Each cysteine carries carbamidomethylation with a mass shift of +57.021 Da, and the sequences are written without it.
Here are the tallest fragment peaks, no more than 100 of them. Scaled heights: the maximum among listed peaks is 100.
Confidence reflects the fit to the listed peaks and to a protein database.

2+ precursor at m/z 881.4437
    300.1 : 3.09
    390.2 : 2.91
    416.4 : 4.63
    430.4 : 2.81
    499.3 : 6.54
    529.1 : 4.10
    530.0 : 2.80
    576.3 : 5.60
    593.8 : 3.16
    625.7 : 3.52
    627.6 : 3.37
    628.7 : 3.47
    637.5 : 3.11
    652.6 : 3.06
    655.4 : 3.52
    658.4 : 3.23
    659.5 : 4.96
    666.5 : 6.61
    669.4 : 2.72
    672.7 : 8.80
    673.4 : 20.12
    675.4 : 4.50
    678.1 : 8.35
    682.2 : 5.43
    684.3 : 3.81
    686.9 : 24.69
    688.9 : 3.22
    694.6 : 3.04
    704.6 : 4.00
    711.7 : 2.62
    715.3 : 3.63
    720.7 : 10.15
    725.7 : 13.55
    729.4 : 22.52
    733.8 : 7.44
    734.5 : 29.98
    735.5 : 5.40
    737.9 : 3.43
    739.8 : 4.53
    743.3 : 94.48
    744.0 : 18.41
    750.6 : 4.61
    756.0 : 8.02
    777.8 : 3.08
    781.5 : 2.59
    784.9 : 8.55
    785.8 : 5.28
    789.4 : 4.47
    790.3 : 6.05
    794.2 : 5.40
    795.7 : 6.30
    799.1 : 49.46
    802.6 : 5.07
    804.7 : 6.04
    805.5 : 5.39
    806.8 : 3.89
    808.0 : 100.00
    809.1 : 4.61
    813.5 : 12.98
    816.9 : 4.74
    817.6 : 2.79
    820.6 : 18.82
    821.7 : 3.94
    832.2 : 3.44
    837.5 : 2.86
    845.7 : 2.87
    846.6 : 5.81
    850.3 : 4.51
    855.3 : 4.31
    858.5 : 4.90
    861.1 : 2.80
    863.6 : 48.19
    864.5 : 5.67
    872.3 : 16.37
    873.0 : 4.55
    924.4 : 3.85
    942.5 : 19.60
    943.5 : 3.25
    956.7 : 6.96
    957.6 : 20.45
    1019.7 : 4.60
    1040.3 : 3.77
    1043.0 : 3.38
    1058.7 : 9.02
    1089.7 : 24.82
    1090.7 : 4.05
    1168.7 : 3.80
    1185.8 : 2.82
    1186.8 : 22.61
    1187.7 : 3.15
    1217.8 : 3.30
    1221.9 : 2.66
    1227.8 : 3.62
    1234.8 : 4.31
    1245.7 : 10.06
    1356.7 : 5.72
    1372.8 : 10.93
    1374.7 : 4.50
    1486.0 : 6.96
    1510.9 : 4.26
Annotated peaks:
390.2 y3
576.3 y4
942.5 y7
1089.7 y8
1245.7 y10
1374.7 y11
1510.9 y12
756.0 y12^2
813.5 y13^2
673.4 b6
820.6 b7
957.6 b8
1058.7 b9
1186.8 b10
1372.8 b11
686.9 b11^2
1486.0 b12
743.3 b12^2
808.0 b13^2
1227.8 y10-H2O
1356.7 y11-H2O
499.3 b4-H2O
655.4 b6-H2O
802.6 b7-H2O
1168.7 b10-H2O
678.1 b11-H2O^2
734.5 b12-H2O^2
799.1 b13-H2O^2
872.3 p-H2O^2
821.7 b7 iso1
943.5 y7 iso1
1090.7 y8 iso1
1187.7 b10 iso1
Interpretation: K(+8.01)DK(+8.01)EGVFHTQWIEE (prob. 99%)
Theoretical neutral mass: 1760.8704 Da
Precursor error: +1.4 ppm
Source protein: 6-phosphogluconate dehydrogenase, decarboxylating (gnd, Q931R3)
Residues: 455-468
Organism: Staphylococcus aureus

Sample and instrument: The sample is from Staphylococcus aureus subsp. aureus str. Newman. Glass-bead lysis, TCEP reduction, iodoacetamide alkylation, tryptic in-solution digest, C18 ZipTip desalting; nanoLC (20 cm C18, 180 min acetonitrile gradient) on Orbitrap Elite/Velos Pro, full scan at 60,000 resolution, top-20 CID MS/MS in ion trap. Digest: trypsin. Fragmentation mode: CID. Low-resolution MS/MS; allow 0.5 m/z on fragment masses.